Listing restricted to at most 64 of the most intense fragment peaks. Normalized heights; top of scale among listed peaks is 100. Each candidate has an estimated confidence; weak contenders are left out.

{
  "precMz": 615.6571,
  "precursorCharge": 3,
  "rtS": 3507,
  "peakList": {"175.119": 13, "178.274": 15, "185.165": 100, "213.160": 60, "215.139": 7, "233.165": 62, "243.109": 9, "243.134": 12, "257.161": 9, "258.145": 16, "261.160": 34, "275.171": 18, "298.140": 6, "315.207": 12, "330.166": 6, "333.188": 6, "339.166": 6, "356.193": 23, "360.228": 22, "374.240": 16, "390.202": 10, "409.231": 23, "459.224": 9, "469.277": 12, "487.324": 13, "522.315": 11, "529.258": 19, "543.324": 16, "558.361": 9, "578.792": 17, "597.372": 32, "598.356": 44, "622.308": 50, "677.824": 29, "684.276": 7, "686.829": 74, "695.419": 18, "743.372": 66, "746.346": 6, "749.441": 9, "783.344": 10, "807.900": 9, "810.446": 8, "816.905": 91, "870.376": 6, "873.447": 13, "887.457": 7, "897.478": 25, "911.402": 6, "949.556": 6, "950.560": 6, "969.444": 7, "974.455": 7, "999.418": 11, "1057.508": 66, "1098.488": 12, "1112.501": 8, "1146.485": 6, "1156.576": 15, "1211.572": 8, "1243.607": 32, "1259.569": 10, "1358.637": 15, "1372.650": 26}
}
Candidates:
1) VLFLESVC[Carbamidomethyl]SDHALVQK [high, 99%]
Calculated monoisotopic mass: 1843.9502 Da; Precursor error: -0.4 ppm; Matched intensity: 72%; Cleavages seen: 14 of 15; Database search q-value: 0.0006; Species: Saccharomyces cerevisiae
Fragment annotation:
a2 185.165
b2 213.160
int(LE-CO) 215.139
int(LF-CO) 233.165
int(LE) 243.134
y2-H2O 257.161
y2-NH3 258.145
int(LF) 261.160
y2 275.171
int(LES) 330.166
b3 360.228
y3 374.240
int(FLE) 390.202
y4 487.324
y9++ 529.258
y5 558.361
y10++ 578.792
y11++ 622.308
y12-H2O++ 677.824
y12++ 686.829
y6 695.419
y13++ 743.372
y14-H2O++ 807.900
y7 810.446
y14++ 816.905
y15++ 873.447
y8 897.478
y9 1057.508
y10 1156.576
y11 1243.607
b12 1358.637
y12 1372.650

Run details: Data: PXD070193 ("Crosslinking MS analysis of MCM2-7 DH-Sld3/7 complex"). Biological source: Saccharomyces cerevisiae. Sample conditions: run type: fraction series; material: purified MCM2-7 double hexamer-Sld3/Sld7 protein complex; treatment: BS3 crosslinking; dose: 5 mM BS3; extract: tryptic peptides, size exclusion enriched crosslinked peptides; fraction: SEC fraction 9. Proteins were proteolysed with trypsin. Instrument = Orbitrap Fusion Lumos.